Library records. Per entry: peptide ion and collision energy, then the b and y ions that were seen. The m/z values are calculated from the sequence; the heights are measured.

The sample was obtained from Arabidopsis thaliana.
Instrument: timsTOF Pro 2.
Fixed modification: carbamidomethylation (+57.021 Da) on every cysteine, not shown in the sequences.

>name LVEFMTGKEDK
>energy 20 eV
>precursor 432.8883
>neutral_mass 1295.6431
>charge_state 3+
"478.231","100" y8++
"519.277","29" y4
"542.753","99" y9++
"576.299","100" y5
"677.346","100" y6
"808.387","56" y7
"955.455","55" y8
END

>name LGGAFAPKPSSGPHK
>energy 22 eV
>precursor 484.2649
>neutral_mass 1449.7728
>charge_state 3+
"299.171","21" b4
"467.759","50" y9++
"517.277","25" b6
"525.278","30" y5
"576.812","34" y11++
"612.310","30" y6
"614.330","35" b7
"640.841","49" y13++
"669.352","100" y14++
"709.363","44" y7
"934.510","29" y9
"1005.548","27" y10
"1152.616","7" y11
END

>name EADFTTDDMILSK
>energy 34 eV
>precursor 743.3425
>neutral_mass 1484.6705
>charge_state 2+
"316.114","94" b3
"347.229","91" y3
"460.313","100" y4
"591.353","33" y5
"780.305","25" b7
"821.407","55" y7
"922.455","70" y8
"1023.503","51" y9
END

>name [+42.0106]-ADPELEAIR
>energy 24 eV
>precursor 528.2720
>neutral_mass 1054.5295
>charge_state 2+
"359.240","40" y3
"488.283","100" y4
"601.367","46" y5
"730.409","84" y6
"768.341","59" b7
"827.462","68" y7
"942.489","50" y8
END

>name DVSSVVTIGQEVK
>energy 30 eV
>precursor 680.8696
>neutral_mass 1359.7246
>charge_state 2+
"215.103","23" b2
"375.224","44" y3
"389.167","65" b4
"488.235","42" b5
"560.304","100" y5
"587.304","53" b6
"673.388","79" y6
"688.351","64" b7
"774.436","52" y7
"801.435","14" b8
"873.504","69" y8
"972.572","23" y9
"1059.604","30" y10
"1146.636","32" y11
END

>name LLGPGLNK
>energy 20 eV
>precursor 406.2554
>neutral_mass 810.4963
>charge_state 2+
"284.197","39" b3
"431.261","43" y4
"528.314","47" y5
"585.336","100" y6
"698.420","77" y7
END

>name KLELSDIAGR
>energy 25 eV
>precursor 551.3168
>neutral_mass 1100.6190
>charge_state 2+
"371.229","79" b3
"484.313","60" b4
"531.289","59" y5
"571.345","48" b5
"618.321","87" y6
"731.405","76" y7
"860.447","100" y8
"973.531","37" y9
END

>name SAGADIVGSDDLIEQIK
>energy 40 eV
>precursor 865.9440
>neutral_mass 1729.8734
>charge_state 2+
"388.255","49" y3
"402.162","96" b5
"515.246","70" b6
"517.298","52" y4
"614.314","72" b7
"630.382","70" y5
"671.336","31" b8
"758.368","57" b9
"858.493","74" y7
"873.395","67" b10
"973.520","49" y8
"1060.552","100" y9
"1101.506","33" b12
"1117.573","53" y10
"1214.590","44" b13
"1216.642","65" y11
"1329.726","39" y12
"1444.753","33" y13
END

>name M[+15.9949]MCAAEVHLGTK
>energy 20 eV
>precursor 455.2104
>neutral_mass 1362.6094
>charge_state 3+
"305.182","86" y3
"392.222","99" y7++
"418.266","42" y4
"439.114","60" b3
"510.151","14" b4
"543.274","100" y10++
"555.325","67" y5
"710.231","66" b6
"783.436","58" y7
"854.473","51" y8
END

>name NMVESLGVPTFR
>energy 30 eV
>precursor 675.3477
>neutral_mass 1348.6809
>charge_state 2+
"520.288","64" y4
"676.378","100" y6
"789.462","35" y7
"876.494","40" y8
"1005.536","24" y9
"1104.605","32" y10
END

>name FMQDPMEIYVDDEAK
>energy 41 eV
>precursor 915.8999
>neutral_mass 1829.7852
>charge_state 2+
"407.175","79" b3
"462.219","100" y4
"522.202","70" b4
"577.246","43" y5
"676.315","73" y6
"839.378","49" y7
"879.338","19" b7
"952.462","73" y8
"992.422","62" b8
"1081.505","29" y9
"1212.545","34" y10
"1309.598","62" y11
"1424.625","40" y12
"1552.684","60" y13
END